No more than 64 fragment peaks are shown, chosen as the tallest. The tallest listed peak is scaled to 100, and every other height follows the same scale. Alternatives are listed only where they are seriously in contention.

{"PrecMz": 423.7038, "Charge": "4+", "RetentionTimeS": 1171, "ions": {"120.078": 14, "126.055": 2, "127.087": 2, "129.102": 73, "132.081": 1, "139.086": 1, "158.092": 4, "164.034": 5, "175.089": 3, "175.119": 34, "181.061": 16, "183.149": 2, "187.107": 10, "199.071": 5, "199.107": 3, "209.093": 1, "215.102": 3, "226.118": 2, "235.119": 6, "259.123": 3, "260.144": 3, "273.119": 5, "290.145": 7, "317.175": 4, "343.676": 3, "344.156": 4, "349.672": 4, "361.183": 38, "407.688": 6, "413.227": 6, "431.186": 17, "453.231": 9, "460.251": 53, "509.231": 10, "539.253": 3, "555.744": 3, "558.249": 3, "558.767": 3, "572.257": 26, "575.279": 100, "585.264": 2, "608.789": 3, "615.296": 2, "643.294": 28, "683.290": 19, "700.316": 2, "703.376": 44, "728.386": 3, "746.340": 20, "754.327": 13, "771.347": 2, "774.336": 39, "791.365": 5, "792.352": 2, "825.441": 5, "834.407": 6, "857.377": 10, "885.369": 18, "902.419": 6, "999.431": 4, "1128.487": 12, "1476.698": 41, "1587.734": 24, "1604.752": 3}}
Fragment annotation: 158.092 (y1-NH3); 175.119 (y1); 187.107 (internal DV-CO); 199.071 (b2-NH3); 215.102 (internal DV); 260.144 (internal MK); 273.119 (b3); 290.145 (y2); 343.676 (y6-NH3(2+)); 344.156 (y3-NH3); 361.183 (y3); 453.231 (y8(2+)); 460.251 (y4); 539.253 (y10(2+)); 558.249 (y5-NH3); 575.279 (y5); 608.789 (y11-NH3(2+)); 615.296 (b5); 703.376 (y6); 834.407 (y7); 1476.698 (y13); 1587.734 (y14-NH3); 1604.752 (y14)
First choice: SQGWRGDAMKDVADR
Confidence: 0.99
Mods: none; Theoretical neutral mass: 1690.7846 Da; Error: +0.9 ppm; Matched intensity: 50%; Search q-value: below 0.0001; Protein: G domain-containing protein (SMACR_05289, A0A8S8ZJY5); Protein's organism: Sordaria macrospora; Measured neutral mass: 1690.786 Da

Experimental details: The sample under study is from Sordaria macrospora. Recorded for this sample: strain: R19027 (wild type); genotype: wild type; genome: PRJNA391581; material: mycelium; time: 7 days; medium: BMM liquid medium; method: trypsin digestion, pH 8. Enzymatic digestion was performed using trypsin.